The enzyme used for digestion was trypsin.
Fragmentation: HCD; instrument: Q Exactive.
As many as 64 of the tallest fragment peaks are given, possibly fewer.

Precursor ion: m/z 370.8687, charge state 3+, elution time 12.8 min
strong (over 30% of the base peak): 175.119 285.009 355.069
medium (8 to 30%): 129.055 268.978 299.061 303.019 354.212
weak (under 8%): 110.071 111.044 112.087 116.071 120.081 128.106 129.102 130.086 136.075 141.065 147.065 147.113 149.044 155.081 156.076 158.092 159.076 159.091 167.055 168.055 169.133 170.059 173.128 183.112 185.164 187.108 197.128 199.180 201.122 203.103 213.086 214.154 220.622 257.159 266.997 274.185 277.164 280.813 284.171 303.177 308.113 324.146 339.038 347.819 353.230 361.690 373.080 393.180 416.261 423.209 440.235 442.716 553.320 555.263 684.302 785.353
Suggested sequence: LIVTEDHQR
Estimated confidence: confident, 99%
PTMs: none; Molecular formula: C47H79N15O16; Mass error: +1.2 ppm; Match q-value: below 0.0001; Precursor neutral mass: 1109.584 Da; Residues the ladder does not order: none
Fragment annotation: immonium H 110.071, immonium R-NH3 112.087, y1-NH3 158.092, y1 175.119, a2 199.180, y3++ 220.622, y2 303.177, y6++ 393.180, y3-NH3 423.209, y3 440.235, y7++ 442.716, y4 555.263, y5 684.302, y6 785.353